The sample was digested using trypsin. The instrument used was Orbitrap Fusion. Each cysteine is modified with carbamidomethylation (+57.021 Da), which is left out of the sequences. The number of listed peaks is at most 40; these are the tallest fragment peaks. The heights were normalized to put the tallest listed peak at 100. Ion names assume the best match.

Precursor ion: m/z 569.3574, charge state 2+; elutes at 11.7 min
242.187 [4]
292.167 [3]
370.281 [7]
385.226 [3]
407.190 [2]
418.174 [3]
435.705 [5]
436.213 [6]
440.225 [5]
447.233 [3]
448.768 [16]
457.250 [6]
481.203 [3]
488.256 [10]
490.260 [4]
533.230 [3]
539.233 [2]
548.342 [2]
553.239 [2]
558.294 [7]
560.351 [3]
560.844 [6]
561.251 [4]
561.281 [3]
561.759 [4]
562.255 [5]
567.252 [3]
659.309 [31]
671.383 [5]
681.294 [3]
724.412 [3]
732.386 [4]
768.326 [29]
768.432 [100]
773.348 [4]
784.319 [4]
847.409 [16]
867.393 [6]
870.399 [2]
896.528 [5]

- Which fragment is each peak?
  242.187 [b2], 370.281 [b3], 440.225 [y4-NH3], 448.768 [y8²⁺], 457.250 [y4], 558.294 [y5], 560.351 [prec-H2O²⁺], 560.844 [prec-NH3²⁺], 671.383 [y6], 768.432 [y7], 896.528 [y8]

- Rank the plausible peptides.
  * KLKPITPGQR: confident, 99%
Probable second peptide in the scan: YKDELTQNK [z=2] - 292.167 [b2], 407.190 [b3], 490.260 [y4], 732.386 [y6], 847.409 [y7]